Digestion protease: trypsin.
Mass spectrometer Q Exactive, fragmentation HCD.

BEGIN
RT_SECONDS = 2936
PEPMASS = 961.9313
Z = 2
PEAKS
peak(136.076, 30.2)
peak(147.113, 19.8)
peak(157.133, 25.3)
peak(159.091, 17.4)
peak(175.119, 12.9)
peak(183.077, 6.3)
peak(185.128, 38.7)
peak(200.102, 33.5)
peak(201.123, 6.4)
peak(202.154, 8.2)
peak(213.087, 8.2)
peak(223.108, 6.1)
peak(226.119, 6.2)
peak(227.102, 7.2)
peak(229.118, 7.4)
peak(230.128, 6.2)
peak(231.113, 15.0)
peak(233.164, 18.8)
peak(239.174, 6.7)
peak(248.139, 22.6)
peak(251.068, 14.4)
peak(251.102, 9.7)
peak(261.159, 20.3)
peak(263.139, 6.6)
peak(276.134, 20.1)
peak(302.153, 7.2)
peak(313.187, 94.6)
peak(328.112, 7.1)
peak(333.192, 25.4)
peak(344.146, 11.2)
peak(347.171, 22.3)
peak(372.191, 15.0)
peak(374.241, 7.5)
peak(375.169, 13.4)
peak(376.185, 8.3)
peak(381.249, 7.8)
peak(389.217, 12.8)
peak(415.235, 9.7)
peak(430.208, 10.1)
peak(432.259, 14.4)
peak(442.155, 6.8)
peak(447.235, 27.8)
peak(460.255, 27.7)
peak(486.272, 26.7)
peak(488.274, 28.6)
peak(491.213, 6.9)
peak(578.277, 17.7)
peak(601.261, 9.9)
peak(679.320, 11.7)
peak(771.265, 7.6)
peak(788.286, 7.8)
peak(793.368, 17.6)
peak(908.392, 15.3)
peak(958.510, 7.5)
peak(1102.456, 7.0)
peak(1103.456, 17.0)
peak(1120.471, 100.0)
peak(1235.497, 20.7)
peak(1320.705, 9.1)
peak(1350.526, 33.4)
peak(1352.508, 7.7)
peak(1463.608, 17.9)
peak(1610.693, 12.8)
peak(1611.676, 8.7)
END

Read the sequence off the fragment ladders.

The precursor's neutral mass is 1921.848 Da, given m/z 961.9313 and charge 2+.

From the C-terminus, the y series, with water plus one proton (19.018) as its origin:
y1 147.113: +128.095 = K
y2 333.192: +186.079 = W
y3 447.235: +114.043 = N
y4 578.277: +131.042 = M
y5 679.320: +101.043 = T
y6 793.368: +114.048 = N
y7 908.392: +115.024 = D
y9 1120.471: +212.079 = possibly D + P
y10 1235.497: +115.026 = D
y11 1350.526: +115.029 = D
y12 1463.608: +113.082 = L/I
Going from the last y ion to the whole peptide (MH+): 459.25 = residues not identified by this step

The b-ion series, read from the N-terminus, with a start of 1.007 (one proton):
b2 185.128: +184.121 = possibly A + L/I
b3 313.187: +128.059 = Q
b4 460.255: +147.068 = F

The steps fix <184.121>QFLDD<212.079>DNTMNWK, where a mass stands for residues that they leave open. Any L could be I.

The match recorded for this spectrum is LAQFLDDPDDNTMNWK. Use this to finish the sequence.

The gap of 184.121 is LA, calculated 184.121.
The gap of 212.079 is PD, calculated 212.080.
Peptide mass: 1921.852 Da (calculated).

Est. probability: 99%
Fragment ions: 147.113 y1, 333.192 y2, 447.235 y3, 578.277 y4, 679.320 y5, 793.368 y6, 908.392 y7, 1120.471 y9, 1235.497 y10, 1350.526 y11, 1463.608 y12, 185.128 b2, 313.187 b3, 460.255 b4, 430.208 y3-NH3, 1102.456 y9-H2O, 157.133 a2, 432.259 a4, 200.102 int. AQ, 201.123 int. LD-CO, 213.087 int. DP, 229.118 int. LD, 233.164 int. FL-CO, 248.139 int. QF-CO, 261.159 int. FL, 276.134 int. QF, 328.112 int. DDP, 344.146 int. LDD, 347.171 int. AQF, 376.185 int. FLD, 389.217 int. QFL, 442.155 int. PDDN, 491.213 int. FLDD, 159.091 W immonium